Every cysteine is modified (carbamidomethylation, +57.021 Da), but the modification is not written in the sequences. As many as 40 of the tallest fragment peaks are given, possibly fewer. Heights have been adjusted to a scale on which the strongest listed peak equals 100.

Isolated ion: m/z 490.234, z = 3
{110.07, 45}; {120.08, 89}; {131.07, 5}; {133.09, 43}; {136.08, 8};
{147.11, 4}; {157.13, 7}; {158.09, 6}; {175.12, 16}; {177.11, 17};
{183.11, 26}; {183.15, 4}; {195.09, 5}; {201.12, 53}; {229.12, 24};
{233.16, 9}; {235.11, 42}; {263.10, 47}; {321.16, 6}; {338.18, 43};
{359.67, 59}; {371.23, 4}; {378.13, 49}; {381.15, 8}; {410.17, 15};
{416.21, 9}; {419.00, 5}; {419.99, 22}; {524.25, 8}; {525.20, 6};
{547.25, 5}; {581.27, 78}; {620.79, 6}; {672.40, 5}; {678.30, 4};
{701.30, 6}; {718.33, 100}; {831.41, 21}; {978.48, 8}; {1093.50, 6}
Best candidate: LDFDFIHGGEYR
How sure: 0.99
Formula: C68H93N17O20; Calculated monoisotopic mass: 1467.6783 Da; Intensity explained: 84%; Bond coverage: 10 of 11; Stretches of unproven order: G9-E10
Assignments:
ion	m/z
imm H	110.07
imm F	120.08
imm Y	136.08
y1-NH3	158.09
y1	175.12
int(HG)	195.09
a2	201.12
b2	229.12
int(DF-CO)	235.11
int(DF)	263.10
y2-NH3	321.16
y2	338.18
y6++	359.67
int(DFD)	378.13
int(HGGE)	381.15
int(FDF)	410.17
y7++	416.21
y4	524.25
int(DFDF)	525.20
y9++	547.25
y5	581.27
y10++	620.79
y11++	678.30
y6-NH3	701.30
y6	718.33
y7	831.41
y8	978.48
y9	1093.50

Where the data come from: Peptides were generated by digestion with trypsin. Fragmentation was carried out by HCD, with Q Exactive as the instrument.